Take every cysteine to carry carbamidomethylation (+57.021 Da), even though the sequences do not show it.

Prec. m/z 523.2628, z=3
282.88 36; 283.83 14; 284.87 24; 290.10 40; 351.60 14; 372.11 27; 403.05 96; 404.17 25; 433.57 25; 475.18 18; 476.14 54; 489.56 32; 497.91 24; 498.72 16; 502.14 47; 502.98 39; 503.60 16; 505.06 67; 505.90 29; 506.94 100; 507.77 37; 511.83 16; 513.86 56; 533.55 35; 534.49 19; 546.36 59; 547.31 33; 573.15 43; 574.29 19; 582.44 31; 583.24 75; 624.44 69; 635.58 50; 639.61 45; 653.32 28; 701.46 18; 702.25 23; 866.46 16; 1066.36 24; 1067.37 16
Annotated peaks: [(290.10, "y(2) +DR"), (403.05, "y(3) +L"), (502.14, "y(4) +V"), (573.15, "y(5) +A"), (702.25, "y(6) +Q(deam)"), (351.60, "y(6)++"), (653.32, "y(12)++"), (476.14, "b(4)"), (866.46, "b(8)"), (433.57, "b(8)++"), (1066.36, "b(10) +Q(deam)A"), (533.55, "b(10)++"), (583.24, "b(11)++ +V"), (639.61, "b(12)++ +L"), (404.17, "y(3) isotope"), (574.29, "y(5) isotope"), (1067.37, "b(10) isotope")]
Suggested sequence: DFNVGGYIQ(deam)AVLDR 0.75 / DFN(deam)VGGYIQAVLDR 0.20

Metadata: The sample was digested using trypsin. These are CID spectra. Expect fragment mass errors of up to 0.5 m/z.